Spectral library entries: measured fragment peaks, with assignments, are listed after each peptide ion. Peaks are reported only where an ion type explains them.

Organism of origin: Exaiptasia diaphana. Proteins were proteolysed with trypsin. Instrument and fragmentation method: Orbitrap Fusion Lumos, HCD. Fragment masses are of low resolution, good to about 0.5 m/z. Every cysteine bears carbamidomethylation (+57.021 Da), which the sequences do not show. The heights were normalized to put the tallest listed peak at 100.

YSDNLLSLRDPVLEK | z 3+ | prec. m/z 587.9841
moz:136.13 y:100 annotation:immonium Y
moz:800.22 y:60 annotation:y_14^2+
moz:585.47 y:40 annotation:y_5 or y_10^2+
moz:129.20 y:39 annotation:y_1-H2O
moz:147.13 y:35 annotation:y_1
moz:756.59 y:29 annotation:y_13^2+
moz:223.19 y:21 annotation:a_2
moz:389.25 y:19 annotation:y_3
moz:258.15 y:18 annotation:y_2-H2O
moz:276.23 y:15 annotation:y_2
moz:488.38 y:13 annotation:y_4
Reliability: 0.99

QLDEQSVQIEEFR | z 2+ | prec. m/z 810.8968
moz:1007.64 y:100 annotation:y_8
moz:802.25 y:82 annotation:prec-H2O^2+
moz:821.51 y:73 annotation:y_6
moz:1008.59 y:66 annotation:y_8 iso1
moz:214.19 y:57 annotation:a_2
moz:322.25 y:45 annotation:y_2
moz:920.59 y:43 annotation:y_7
moz:1135.63 y:42 annotation:y_9
moz:175.17 y:42 annotation:y_1
moz:580.34 y:41 annotation:y_4
moz:451.33 y:39 annotation:y_3
moz:693.48 y:37 annotation:y_5
moz:822.50 y:36 annotation:y_6 iso1
moz:1379.70 y:36 annotation:y_11
moz:340.27 y:35 annotation:b_3-NH3
moz:1380.70 y:35 annotation:y_11 iso1
moz:1136.64 y:33 annotation:y_9 iso1
moz:804.50 y:29 annotation:y_6-NH3
moz:242.22 y:27 annotation:b_2
moz:921.55 y:27 annotation:y_7 iso1
moz:225.20 y:26 annotation:b_2-NH3
moz:1264.69 y:25 annotation:y_10
moz:701.38 y:24 annotation:b_6
moz:339.24 y:24 annotation:b_3-H2O
moz:469.28 y:23 annotation:b_4-NH3
moz:120.17 y:22 annotation:immonium F
moz:468.31 y:21 annotation:b_4-H2O
moz:1265.67 y:20 annotation:y_10 iso1
moz:694.40 y:20 annotation:y_5 iso1
moz:581.34 y:19 annotation:y_4 iso1
moz:1118.60 y:19 annotation:y_9-NH3
moz:357.23 y:19 annotation:b_3
Reliability: 0.99

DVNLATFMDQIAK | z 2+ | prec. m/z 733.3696
moz:1024.54 y:100 annotation:y_9
moz:329.15 y:97 annotation:b_3
moz:953.54 y:90 annotation:y_8
moz:187.12 y:84 annotation:a_2
moz:120.12 y:61 annotation:immonium F
moz:215.15 y:54 annotation:b_2
moz:852.41 y:41 annotation:y_7
moz:200.15 y:41 annotation:y_2-H2O
moz:705.44 y:36 annotation:y_6
moz:1025.54 y:36 annotation:y_9 iso1
moz:442.18 y:33 annotation:b_4
moz:129.18 y:32 annotation:y_1-H2O
moz:954.53 y:29 annotation:y_8 iso1
moz:459.32 y:27 annotation:y_4
moz:147.10 y:25 annotation:y_1
moz:853.43 y:22 annotation:y_7 iso1
moz:574.35 y:21 annotation:y_5
moz:414.26 y:19 annotation:a_4
moz:1006.55 y:19 annotation:y_9-H2O
moz:1137.62 y:19 annotation:y_10
moz:331.24 y:16 annotation:y_3
Reliability: 0.99

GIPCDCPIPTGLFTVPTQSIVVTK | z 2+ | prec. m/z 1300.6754
moz:972.64 y:100 annotation:y_9
moz:973.59 y:31 annotation:y_9 iso1
moz:446.32 y:21 annotation:y_4
moz:1215.90 y:20 annotation:y_22^2+
moz:1687.98 y:20 annotation:y_16
moz:913.42 y:18 annotation:b_8
moz:1111.52 y:16 annotation:b_10
moz:1172.70 y:15 annotation:y_11
moz:1319.82 y:14 annotation:y_12
moz:646.37 y:13 annotation:y_6
moz:1689.04 y:13 annotation:y_16 iso1
moz:800.32 y:12 annotation:b_7
moz:1071.70 y:12 annotation:y_10
moz:675.31 y:10 annotation:a_6
moz:844.41 y:9 annotation:y_16^2+
moz:1320.78 y:9 annotation:y_12 iso1
moz:954.59 y:9 annotation:y_9-H2O
moz:914.48 y:9 annotation:b_8 iso1
moz:703.34 y:8 annotation:b_6
moz:1489.91 y:8 annotation:y_14
moz:347.29 y:8 annotation:y_3
moz:248.14 y:8 annotation:y_2
moz:1173.70 y:7 annotation:y_11 iso1
moz:230.11 y:7 annotation:y_2-H2O
moz:782.41 y:6 annotation:b_7-H2O
moz:1112.48 y:6 annotation:b_10 iso1
moz:647.36 y:6 annotation:y_6 iso1
Reliability: 0.98

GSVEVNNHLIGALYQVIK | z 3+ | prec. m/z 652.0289
moz:856.26 y:100 annotation:y_15^2+
moz:891.56 y:83 annotation:y_8
moz:791.70 y:83 annotation:y_14^2+
moz:1004.67 y:76 annotation:y_9
moz:892.56 y:53 annotation:y_8 iso1
moz:129.14 y:51 annotation:y_1-H2O
moz:136.05 y:39 annotation:immonium Y
moz:244.17 y:36 annotation:b_3
moz:1117.72 y:28 annotation:y_10
moz:820.35 y:28 annotation:b_8-NH3
moz:905.80 y:26 annotation:y_16^2+
moz:147.08 y:26 annotation:y_1
moz:763.48 y:25 annotation:y_6
moz:742.10 y:25 annotation:y_13^2+
moz:260.22 y:24 annotation:y_2
moz:568.29 y:20 annotation:b_6-H2O
moz:1191.61 y:20 annotation:b_12
moz:145.05 y:20 annotation:b_2
moz:476.22 y:19 annotation:b_9^2+
moz:821.42 y:19 annotation:b_8-NH3 iso1
moz:242.20 y:18 annotation:y_2-H2O
moz:355.20 y:17 annotation:b_4-H2O
Reliability: 0.99

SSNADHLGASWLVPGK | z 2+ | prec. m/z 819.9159
moz:301.24 y:100 annotation:y_3
moz:129.19 y:74 annotation:y_1-H2O
moz:147.15 y:36 annotation:y_1 or a_2
moz:1126.53 y:36 annotation:b_11
moz:159.11 y:34 annotation:immonium W
moz:1239.66 y:29 annotation:b_12
moz:175.15 y:29 annotation:b_2
moz:769.50 y:28 annotation:y_7-NH3
moz:204.20 y:26 annotation:y_2
moz:725.33 y:25 annotation:b_7
moz:612.27 y:22 annotation:b_6
moz:1240.68 y:21 annotation:b_12 iso1
moz:782.53 y:21 annotation:b_8
moz:853.54 y:20 annotation:b_9
moz:1108.56 y:20 annotation:b_11-H2O
moz:272.18 y:18 annotation:b_3-NH3
moz:1127.56 y:18 annotation:b_11 iso1
moz:940.51 y:17 annotation:b_10
moz:400.30 y:16 annotation:y_4
moz:640.44 y:16 annotation:y_12^2+
moz:699.37 y:16 annotation:y_6
moz:770.38 y:16 annotation:y_7-NH3 iso1
moz:1338.67 y:15 annotation:b_13
Reliability: 0.99